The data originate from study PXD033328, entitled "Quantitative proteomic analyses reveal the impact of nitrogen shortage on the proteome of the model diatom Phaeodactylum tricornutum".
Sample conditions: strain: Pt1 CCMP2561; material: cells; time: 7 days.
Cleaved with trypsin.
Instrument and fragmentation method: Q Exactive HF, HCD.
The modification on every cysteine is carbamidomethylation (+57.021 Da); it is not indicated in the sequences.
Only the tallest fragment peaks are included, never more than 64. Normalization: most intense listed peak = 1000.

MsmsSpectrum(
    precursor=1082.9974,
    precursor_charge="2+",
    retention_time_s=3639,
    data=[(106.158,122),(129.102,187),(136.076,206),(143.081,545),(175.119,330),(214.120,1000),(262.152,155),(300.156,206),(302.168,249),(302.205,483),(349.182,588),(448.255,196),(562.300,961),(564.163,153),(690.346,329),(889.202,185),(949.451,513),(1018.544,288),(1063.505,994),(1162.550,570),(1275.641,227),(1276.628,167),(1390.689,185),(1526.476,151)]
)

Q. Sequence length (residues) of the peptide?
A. Its length is 21 residues.

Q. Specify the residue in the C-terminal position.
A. Arginine, R.

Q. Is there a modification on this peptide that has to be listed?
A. Yes, modified as follows: oxidation on M7.

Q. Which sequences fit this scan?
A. AAALDAM[Oxidation]DDLVNCVQGGVSSR - 0.99

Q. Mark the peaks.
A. y1 (175.12); y2 (262.15); y3 (349.18); y4 (448.26); y6 (562.30); y7 (690.35); y9 (949.45); y10 (1063.51); y11 (1162.55); y12 (1275.64); y13 (1390.69); b2 (143.08); b3 (214.12); internal ALD (300.16)

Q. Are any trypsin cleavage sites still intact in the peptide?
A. Missed cleavages: none.

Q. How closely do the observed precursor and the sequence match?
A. The theoretical value, m/z 1083.0017, yields a relative error of -4.0 ppm.